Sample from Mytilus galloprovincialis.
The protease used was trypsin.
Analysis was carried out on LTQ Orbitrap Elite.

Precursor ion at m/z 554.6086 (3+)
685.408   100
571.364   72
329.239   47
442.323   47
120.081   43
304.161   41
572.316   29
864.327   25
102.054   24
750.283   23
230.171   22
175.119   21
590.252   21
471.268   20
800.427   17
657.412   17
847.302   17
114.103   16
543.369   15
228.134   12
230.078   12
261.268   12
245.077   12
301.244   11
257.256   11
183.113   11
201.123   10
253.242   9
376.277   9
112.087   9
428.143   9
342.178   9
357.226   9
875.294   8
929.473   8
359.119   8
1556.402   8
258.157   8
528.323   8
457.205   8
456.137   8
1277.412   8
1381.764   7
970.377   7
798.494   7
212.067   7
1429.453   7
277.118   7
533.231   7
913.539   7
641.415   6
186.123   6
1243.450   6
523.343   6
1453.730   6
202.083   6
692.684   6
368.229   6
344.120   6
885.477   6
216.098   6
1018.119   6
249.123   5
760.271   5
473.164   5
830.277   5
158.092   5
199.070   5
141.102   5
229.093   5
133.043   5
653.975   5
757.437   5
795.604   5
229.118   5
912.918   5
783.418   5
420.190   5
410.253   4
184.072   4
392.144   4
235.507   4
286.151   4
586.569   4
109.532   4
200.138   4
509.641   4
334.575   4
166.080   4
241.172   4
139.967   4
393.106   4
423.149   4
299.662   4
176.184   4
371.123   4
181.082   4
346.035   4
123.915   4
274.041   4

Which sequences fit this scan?
[+229.1629]-VLENLNC[+57.0215]GNDER
Confidence: 99%

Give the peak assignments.
mz,ion
102.05,imm E
112.09,imm R-NH3
133.04,imm C(cam)
158.09,y1-NH3
175.12,y1
200.14,NL-CO internal
202.08,ND-CO internal
228.13,NL internal
230.08,ND internal
230.17,tag ion
245.08,DE internal
286.15,y2-H2O
301.24,a1
304.16,y2
329.24,b1
342.18,NLN internal
359.12,NDE internal
442.32,b2
533.23,y4
543.37,a3
571.36,b3
590.25,y5
657.41,a4
685.41,b4
750.28,y6
798.49,b5
847.30,y7-NH3
864.33,y7